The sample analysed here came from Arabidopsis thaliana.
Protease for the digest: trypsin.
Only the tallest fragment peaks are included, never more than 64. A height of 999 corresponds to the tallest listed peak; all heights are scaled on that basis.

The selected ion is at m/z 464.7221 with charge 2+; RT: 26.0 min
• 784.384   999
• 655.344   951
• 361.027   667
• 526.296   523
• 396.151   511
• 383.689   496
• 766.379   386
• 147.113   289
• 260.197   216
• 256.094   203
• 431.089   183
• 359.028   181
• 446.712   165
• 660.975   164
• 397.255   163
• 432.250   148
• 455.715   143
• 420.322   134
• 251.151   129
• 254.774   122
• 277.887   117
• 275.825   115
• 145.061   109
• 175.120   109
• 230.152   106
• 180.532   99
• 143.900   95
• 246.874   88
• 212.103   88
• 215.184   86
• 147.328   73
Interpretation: GSEEEHIK (confident, 99%)
Mods: none
Formula: C38H61N11O16
Mass error: -0.1 ppm
Intensity explained: 65%
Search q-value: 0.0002
Measured neutral mass: 927.430 Da
Order not fixed by the main ion series: G1-S2
Peak assignments: 147.113 y1+, 260.197 y2+, 397.255 y3+, 526.296 y4+, 655.344 y5+, 784.384 y6+, 145.061 b2+, 766.379 y6-H2O+, 383.689 y6-H2O++, 256.094 b3-H2O+, 455.715 p-H2O++, 251.151 internal-HI, 396.151 internal-EEH